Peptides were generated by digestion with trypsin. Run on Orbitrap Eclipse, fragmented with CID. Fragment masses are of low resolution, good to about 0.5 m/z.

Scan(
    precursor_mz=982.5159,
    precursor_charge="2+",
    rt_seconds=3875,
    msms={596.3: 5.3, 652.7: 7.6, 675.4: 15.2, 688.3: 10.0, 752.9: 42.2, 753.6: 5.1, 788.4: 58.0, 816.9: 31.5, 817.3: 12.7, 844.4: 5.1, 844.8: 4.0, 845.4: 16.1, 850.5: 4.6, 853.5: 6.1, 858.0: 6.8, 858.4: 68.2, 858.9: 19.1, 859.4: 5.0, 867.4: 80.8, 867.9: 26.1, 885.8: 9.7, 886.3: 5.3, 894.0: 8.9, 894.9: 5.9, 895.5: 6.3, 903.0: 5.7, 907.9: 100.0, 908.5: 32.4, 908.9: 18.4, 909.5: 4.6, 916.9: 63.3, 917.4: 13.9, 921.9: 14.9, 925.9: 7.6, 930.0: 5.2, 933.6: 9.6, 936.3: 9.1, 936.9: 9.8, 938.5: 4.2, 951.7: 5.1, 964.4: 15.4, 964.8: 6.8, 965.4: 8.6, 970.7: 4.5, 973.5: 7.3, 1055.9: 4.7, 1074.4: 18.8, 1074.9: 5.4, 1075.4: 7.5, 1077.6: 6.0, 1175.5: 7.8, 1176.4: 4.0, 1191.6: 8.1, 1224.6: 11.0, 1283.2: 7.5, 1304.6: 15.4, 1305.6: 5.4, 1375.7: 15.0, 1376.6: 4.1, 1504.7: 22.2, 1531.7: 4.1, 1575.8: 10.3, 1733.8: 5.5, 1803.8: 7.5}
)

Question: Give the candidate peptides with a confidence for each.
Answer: [TMTpro]-VRDEESGNIAEAGTVL (prob. 0.99)

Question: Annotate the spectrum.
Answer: b3 = 675.4, b5 = 933.6, b7 = 1077.6, b8 = 1191.6, b9 = 1304.6, b10 = 1375.7, b10++ = 688.3, b11 = 1504.7, b11++ = 752.9, b12 = 1575.8, b12++ = 788.4, b13++ = 816.9, b14 = 1733.8, b14++ = 867.4, b15++ = 916.9, b14-H2O++ = 858.4, b15-H2O++ = 907.9, parent-H2O++ = 973.5, b9 isotope = 1305.6, b10 isotope = 1376.6